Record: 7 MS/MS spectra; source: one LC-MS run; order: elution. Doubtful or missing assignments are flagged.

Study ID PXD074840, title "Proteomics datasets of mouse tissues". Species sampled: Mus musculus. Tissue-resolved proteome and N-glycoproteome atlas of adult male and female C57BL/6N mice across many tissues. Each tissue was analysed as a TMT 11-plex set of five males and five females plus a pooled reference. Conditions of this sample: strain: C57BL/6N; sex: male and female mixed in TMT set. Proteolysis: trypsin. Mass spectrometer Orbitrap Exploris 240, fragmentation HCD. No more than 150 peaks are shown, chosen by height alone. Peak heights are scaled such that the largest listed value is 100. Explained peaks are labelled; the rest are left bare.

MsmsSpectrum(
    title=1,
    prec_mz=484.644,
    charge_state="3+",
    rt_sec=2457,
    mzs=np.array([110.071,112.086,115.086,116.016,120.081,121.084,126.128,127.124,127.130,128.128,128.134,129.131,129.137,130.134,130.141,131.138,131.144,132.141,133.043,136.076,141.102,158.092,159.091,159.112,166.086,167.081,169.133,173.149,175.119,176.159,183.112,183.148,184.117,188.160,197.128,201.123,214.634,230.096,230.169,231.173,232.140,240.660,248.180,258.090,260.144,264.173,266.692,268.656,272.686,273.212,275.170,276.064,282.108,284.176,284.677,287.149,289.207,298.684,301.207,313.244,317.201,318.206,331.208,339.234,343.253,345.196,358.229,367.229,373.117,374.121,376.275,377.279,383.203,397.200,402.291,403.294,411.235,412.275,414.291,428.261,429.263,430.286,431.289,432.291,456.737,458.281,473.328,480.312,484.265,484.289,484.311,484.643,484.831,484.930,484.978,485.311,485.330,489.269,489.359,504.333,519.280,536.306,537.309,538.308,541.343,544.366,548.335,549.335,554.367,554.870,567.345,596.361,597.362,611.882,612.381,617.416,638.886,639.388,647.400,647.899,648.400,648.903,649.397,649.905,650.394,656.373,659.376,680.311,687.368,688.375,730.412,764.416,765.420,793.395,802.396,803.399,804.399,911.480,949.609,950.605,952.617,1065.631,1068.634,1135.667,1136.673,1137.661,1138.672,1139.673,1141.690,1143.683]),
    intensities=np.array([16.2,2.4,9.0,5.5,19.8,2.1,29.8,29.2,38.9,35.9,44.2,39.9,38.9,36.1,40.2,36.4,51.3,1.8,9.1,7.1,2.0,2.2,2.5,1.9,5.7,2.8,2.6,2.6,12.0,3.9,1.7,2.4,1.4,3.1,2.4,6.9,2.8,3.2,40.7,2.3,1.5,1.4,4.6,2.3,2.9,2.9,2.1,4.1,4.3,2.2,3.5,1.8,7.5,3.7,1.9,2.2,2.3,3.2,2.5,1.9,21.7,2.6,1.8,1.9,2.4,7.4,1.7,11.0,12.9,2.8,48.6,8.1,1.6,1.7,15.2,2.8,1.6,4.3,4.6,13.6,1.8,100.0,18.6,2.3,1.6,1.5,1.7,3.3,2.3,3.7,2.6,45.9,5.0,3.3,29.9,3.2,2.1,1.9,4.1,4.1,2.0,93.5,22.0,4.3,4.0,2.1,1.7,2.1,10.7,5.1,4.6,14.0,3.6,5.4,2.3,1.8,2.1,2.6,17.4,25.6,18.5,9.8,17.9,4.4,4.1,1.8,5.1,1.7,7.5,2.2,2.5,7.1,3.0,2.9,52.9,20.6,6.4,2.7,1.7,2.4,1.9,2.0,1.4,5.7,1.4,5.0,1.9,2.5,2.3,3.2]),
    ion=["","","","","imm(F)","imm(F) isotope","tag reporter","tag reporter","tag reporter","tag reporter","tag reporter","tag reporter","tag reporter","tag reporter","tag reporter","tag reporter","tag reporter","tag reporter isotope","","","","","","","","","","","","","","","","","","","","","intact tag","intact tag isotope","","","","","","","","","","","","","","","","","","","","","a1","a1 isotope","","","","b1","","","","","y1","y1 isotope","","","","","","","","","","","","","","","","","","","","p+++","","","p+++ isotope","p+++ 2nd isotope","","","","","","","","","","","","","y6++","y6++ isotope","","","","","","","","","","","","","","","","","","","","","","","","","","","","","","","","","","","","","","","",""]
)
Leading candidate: [TMT6plex]-DFGLGK[TMT6plex]K[TMT6plex] (60%)

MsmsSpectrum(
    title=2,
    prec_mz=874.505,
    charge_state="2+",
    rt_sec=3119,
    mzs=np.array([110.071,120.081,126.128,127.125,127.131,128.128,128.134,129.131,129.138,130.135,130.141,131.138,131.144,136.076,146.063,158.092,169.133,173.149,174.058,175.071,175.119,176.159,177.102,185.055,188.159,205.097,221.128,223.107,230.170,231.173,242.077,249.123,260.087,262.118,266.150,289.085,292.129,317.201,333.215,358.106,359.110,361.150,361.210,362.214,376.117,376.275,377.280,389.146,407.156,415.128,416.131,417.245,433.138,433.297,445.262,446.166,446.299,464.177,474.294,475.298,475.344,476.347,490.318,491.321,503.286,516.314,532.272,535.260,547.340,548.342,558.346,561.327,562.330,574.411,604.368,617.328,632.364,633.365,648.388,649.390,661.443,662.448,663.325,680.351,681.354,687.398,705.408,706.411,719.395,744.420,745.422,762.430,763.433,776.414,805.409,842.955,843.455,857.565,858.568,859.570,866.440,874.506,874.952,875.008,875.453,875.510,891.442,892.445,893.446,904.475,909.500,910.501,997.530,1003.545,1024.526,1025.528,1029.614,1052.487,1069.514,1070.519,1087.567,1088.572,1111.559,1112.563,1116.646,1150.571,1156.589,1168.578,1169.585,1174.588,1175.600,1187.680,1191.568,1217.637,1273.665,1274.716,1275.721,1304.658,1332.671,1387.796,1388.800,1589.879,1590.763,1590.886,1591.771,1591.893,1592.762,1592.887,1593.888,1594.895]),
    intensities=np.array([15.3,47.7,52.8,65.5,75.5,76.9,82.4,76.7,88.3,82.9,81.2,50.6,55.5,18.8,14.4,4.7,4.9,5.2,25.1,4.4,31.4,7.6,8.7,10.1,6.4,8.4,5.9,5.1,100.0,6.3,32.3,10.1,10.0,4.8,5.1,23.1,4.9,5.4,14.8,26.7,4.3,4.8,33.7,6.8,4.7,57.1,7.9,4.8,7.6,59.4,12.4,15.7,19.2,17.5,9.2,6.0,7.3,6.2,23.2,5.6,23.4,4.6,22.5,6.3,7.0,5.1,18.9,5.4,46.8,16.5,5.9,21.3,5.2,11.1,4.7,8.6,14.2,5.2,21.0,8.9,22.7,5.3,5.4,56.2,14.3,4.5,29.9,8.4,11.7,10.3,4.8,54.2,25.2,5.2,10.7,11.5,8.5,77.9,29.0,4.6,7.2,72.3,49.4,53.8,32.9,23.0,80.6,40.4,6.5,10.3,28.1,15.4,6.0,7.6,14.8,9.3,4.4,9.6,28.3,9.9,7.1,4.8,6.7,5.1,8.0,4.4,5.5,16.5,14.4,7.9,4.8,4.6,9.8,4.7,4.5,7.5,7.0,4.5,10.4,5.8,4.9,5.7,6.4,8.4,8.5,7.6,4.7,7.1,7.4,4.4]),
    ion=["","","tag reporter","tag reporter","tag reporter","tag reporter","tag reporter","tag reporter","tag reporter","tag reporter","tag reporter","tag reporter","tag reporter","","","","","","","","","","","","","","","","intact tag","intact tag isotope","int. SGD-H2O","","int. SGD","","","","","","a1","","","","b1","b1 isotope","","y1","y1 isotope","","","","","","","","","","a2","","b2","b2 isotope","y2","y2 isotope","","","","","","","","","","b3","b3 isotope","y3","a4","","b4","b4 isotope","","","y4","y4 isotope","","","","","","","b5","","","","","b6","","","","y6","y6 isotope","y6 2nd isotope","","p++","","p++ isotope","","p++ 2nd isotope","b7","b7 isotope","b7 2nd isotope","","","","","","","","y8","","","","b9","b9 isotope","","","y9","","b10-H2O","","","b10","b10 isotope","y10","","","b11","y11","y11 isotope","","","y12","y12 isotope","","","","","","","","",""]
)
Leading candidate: [TMT6plex]-MLSASGDPVSVVK[TMT6plex] (99%)
PTMs: a TMT 6/10/11-plex tag on the N-terminus and a TMT 6/10/11-plex tag on K13
Chemical formula: C71[13C]8H136N16[15N]2O23S
Share of listed intensity explained: 57%
Taxon: Mus musculus

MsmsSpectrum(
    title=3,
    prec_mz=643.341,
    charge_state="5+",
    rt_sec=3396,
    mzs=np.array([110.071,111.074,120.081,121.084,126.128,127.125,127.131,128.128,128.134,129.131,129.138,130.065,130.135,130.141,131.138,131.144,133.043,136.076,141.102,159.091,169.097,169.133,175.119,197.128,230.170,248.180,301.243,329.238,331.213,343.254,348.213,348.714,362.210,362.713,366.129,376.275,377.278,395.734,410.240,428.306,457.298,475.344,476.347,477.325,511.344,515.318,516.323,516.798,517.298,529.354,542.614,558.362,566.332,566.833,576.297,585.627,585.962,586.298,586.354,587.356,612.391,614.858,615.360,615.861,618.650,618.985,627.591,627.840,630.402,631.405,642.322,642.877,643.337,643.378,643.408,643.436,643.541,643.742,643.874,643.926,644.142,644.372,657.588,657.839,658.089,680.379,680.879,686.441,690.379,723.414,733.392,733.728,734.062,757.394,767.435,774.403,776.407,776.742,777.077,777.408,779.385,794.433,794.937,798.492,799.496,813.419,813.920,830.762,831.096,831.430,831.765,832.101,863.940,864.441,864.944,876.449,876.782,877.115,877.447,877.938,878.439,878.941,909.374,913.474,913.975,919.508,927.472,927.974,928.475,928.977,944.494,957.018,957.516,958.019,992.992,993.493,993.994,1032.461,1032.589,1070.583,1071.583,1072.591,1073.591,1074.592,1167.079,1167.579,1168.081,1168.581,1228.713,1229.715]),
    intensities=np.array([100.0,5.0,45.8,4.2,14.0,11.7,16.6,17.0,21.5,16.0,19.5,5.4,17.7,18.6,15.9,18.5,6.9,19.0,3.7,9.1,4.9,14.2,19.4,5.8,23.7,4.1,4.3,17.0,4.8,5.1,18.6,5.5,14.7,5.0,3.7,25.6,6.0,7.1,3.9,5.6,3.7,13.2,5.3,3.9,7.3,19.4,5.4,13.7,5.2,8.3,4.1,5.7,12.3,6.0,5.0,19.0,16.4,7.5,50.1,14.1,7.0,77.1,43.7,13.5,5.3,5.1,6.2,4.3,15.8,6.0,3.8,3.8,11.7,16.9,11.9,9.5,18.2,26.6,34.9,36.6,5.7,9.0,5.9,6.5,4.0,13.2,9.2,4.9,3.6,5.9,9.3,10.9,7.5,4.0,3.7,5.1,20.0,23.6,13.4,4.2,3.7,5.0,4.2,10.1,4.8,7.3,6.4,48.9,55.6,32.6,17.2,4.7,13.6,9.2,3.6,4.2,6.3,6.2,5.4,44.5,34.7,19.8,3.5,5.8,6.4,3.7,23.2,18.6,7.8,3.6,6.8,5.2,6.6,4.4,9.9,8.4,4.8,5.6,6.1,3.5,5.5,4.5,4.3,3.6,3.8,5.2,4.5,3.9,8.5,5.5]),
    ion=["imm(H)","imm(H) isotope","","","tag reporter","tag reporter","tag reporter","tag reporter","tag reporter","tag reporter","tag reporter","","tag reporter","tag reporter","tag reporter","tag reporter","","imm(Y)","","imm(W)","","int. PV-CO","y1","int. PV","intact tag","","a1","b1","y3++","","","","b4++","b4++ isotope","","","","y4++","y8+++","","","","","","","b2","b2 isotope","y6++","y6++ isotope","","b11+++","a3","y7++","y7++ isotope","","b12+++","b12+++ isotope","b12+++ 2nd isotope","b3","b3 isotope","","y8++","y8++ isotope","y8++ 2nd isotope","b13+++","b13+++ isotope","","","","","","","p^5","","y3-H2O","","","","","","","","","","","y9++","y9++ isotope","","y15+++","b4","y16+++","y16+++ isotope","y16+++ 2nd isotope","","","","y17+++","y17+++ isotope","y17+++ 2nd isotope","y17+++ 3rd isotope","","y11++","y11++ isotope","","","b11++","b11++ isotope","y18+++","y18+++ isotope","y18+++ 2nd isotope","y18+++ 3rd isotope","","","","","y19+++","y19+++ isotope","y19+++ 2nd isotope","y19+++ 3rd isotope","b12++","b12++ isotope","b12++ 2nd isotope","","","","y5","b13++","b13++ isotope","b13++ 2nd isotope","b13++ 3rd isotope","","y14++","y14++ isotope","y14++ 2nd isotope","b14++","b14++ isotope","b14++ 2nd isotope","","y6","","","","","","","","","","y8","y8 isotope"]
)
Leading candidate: [TMT6plex]-VWAHYEERPVEEVMPVLEEK[TMT6plex]ER (99%)
PTMs: a TMT 6/10/11-plex tag on the N-terminus and a TMT 6/10/11-plex tag on K20
Chemical formula: C139[13C]8H228N34[15N]2O42S
Share of listed intensity explained: 71%
Taxon: Mus musculus

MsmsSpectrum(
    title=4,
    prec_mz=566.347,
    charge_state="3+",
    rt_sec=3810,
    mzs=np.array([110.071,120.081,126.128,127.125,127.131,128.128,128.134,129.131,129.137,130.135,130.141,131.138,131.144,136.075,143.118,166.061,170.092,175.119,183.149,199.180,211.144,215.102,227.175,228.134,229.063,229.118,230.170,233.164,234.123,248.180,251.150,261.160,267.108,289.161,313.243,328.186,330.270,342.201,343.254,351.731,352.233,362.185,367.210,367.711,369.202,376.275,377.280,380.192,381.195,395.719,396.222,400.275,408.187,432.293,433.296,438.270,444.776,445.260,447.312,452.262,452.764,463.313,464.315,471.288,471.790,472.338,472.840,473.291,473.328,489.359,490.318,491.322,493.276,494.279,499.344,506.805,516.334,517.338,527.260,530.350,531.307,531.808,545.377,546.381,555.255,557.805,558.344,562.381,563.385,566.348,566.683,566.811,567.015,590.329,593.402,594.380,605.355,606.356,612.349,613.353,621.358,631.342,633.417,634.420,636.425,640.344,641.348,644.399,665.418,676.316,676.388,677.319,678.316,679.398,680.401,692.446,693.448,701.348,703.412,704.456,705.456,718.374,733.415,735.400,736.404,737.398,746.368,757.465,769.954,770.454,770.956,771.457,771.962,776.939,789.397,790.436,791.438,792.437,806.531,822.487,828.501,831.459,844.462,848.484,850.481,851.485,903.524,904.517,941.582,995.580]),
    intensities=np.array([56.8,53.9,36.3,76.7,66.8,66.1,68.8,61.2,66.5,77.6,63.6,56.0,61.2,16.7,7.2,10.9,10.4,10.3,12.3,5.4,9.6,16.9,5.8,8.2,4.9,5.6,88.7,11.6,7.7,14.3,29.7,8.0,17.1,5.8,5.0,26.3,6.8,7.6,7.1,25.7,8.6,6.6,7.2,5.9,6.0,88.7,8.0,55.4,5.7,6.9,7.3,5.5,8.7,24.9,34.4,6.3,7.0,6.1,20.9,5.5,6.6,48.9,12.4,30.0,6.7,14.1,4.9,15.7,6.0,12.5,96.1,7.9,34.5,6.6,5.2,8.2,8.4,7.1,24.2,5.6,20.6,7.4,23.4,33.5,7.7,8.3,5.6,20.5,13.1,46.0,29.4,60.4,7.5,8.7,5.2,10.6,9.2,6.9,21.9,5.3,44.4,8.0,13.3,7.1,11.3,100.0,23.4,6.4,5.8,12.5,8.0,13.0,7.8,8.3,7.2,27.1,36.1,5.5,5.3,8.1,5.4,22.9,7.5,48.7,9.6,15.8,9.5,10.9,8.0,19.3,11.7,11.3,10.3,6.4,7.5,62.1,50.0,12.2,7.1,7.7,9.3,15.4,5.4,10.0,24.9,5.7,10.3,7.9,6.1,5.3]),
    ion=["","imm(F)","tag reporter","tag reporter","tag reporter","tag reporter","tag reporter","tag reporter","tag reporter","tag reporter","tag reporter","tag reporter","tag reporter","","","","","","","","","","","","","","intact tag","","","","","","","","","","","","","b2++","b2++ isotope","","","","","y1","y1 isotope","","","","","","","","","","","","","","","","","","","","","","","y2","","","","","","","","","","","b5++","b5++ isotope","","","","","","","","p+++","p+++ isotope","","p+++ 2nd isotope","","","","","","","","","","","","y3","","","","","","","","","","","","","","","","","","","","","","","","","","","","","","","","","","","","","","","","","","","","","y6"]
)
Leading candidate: [TMT6plex]-K[TMT6plex]DIMDFLK[TMT6plex] (90%)
PTMs: a TMT 6/10/11-plex tag on the N-terminus, a TMT 6/10/11-plex tag on K1 and a TMT 6/10/11-plex tag on K8
Chemical formula: C70[13C]12H136N13[15N]3O19S
Share of listed intensity explained: 37%

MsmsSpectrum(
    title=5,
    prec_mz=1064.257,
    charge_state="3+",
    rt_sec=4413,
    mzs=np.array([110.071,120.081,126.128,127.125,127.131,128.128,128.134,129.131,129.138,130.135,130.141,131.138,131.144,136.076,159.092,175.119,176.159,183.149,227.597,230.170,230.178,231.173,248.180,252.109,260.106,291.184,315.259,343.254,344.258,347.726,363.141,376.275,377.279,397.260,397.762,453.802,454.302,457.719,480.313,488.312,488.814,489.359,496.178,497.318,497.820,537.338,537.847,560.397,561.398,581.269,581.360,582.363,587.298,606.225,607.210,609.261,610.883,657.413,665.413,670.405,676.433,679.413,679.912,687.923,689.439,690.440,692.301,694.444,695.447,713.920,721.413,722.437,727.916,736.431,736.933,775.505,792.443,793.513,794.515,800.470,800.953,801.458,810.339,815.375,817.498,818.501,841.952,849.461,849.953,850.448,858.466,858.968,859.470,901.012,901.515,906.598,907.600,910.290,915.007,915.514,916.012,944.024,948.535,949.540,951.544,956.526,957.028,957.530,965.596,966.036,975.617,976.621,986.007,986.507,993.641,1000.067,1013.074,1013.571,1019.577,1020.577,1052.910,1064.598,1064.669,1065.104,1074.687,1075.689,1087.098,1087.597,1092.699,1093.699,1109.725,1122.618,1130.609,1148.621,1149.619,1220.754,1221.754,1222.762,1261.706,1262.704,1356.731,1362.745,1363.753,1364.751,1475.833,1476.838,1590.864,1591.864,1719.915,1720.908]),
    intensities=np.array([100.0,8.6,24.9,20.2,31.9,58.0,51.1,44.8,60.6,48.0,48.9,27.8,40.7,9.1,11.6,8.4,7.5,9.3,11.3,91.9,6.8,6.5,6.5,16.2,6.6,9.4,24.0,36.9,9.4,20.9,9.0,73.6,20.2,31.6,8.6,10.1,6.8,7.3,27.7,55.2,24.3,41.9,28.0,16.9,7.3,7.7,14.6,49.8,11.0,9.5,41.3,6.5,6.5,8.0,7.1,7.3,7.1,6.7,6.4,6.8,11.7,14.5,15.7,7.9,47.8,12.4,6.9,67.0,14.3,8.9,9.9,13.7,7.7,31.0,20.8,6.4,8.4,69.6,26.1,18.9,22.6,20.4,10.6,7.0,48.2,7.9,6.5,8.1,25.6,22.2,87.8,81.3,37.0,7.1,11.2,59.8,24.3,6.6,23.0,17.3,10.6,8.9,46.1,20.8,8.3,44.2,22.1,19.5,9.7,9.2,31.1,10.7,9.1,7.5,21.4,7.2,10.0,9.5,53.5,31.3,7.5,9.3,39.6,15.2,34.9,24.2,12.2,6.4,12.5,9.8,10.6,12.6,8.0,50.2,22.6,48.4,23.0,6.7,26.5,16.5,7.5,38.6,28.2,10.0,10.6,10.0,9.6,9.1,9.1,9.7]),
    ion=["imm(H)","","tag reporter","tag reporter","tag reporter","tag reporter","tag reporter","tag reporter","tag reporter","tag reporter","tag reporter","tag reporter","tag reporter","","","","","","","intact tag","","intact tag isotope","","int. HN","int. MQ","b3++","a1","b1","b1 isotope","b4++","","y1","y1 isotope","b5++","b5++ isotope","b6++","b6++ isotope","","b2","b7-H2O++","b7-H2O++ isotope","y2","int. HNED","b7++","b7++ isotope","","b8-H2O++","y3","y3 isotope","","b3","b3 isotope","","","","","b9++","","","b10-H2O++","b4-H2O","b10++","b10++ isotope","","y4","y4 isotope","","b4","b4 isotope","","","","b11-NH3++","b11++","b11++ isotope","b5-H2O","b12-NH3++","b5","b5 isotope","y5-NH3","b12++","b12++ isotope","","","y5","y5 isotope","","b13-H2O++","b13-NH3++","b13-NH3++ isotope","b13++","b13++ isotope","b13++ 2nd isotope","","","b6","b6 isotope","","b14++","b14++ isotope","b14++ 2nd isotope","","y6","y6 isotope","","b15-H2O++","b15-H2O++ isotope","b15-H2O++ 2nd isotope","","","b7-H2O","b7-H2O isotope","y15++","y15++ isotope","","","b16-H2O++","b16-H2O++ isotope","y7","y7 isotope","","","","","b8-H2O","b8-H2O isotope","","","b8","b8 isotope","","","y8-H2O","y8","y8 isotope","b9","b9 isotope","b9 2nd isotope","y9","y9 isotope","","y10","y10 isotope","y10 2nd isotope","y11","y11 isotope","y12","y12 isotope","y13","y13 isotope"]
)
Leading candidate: [TMT6plex]-IHTIVISVQHNEDITLEAMQEALK[TMT6plex] (99%)
PTMs: a TMT 6/10/11-plex tag on the N-terminus and a TMT 6/10/11-plex tag on K24
Chemical formula: C135[13C]8H238N34[15N]2O43S
Share of listed intensity explained: 87%
Taxon: Mus musculus

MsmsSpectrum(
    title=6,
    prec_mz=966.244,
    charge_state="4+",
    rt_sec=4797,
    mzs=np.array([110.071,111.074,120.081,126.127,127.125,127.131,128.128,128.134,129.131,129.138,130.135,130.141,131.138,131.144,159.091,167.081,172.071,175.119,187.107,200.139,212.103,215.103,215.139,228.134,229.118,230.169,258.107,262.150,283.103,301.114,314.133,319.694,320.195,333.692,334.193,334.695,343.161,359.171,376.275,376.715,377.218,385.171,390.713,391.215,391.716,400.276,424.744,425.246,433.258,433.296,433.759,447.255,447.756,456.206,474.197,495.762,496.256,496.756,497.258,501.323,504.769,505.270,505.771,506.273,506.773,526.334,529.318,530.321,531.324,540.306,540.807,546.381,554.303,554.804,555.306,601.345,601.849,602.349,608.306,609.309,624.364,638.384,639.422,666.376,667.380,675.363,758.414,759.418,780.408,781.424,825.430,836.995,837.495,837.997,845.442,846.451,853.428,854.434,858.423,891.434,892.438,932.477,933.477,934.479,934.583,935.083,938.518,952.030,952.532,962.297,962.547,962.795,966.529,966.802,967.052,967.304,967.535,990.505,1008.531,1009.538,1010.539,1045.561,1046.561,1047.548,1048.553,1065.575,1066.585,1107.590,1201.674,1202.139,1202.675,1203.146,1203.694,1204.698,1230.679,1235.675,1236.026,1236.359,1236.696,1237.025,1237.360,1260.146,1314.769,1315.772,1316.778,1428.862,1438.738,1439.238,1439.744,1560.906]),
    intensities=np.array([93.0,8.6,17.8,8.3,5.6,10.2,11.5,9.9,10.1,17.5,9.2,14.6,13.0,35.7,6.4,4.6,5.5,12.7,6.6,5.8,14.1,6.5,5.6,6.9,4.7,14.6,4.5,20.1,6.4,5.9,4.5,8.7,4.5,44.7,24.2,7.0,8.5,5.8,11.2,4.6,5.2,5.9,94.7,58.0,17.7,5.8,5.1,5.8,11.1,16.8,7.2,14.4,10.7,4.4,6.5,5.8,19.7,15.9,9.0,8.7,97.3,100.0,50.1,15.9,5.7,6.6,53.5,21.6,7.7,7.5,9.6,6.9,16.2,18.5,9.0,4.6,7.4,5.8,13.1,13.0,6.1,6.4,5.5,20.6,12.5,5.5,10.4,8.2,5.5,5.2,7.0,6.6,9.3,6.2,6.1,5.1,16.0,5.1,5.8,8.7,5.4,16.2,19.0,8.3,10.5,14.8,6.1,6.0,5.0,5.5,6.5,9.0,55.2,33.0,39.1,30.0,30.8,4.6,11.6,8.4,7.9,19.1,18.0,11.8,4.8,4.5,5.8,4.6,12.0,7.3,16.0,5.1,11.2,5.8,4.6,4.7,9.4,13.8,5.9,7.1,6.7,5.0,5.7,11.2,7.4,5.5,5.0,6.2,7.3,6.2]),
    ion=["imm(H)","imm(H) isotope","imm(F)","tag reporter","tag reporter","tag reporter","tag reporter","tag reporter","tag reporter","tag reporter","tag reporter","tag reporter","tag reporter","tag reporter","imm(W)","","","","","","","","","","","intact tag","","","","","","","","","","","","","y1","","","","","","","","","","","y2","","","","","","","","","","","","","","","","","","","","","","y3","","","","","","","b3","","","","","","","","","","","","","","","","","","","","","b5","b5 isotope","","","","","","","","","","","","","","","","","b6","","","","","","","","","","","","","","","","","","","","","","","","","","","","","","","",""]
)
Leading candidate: [TMT6plex]-C[Carbamidomethyl]FAPWVGVAEDPVTGSTHTLLGPYWSEELGK[TMT6plex] (60%)

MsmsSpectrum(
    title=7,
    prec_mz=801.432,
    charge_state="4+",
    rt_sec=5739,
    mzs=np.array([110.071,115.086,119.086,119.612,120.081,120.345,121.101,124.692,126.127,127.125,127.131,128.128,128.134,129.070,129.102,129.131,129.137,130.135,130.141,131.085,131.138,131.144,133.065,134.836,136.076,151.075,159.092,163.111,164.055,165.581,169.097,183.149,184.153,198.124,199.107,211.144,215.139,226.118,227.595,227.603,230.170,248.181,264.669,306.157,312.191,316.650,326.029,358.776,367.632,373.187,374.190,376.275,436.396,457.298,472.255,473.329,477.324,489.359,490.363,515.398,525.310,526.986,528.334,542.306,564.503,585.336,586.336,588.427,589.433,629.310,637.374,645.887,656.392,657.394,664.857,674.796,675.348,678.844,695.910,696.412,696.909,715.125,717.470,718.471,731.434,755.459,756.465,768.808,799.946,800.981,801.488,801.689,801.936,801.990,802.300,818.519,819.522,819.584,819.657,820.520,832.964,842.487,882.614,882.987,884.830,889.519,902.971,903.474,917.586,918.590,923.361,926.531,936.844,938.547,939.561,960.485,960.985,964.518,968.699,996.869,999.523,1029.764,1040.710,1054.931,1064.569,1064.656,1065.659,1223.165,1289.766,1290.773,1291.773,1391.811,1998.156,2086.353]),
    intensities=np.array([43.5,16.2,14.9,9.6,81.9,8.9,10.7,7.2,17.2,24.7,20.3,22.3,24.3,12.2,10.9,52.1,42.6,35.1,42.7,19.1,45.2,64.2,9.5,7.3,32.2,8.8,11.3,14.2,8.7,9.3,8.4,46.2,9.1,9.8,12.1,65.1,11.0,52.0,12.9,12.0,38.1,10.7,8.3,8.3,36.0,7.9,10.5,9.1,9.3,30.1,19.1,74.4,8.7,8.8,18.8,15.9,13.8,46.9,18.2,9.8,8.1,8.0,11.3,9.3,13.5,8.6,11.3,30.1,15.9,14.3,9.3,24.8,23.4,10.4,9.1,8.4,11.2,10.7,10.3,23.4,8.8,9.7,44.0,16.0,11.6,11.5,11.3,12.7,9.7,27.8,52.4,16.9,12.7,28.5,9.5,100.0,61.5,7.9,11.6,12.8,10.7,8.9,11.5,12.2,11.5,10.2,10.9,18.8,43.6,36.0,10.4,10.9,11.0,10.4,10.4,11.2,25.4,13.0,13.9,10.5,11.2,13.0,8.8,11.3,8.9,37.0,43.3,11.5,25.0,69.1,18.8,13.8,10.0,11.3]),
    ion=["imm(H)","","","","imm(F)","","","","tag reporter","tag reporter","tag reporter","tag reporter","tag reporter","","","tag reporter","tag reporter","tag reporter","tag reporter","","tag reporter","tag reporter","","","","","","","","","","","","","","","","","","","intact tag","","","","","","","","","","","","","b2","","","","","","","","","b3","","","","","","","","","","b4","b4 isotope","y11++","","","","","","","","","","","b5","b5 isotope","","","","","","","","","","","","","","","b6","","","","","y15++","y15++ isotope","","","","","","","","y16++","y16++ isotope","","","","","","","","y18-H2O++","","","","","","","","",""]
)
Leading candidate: [TMT6plex]-NLAQVSTNLLDFEVTALHTVFEEARR (90%)
PTMs: a TMT 6/10/11-plex tag on the N-terminus
Chemical formula: C139[13C]4H229N38[15N]O44
Share of listed intensity explained: 27%
Taxon: Mus musculus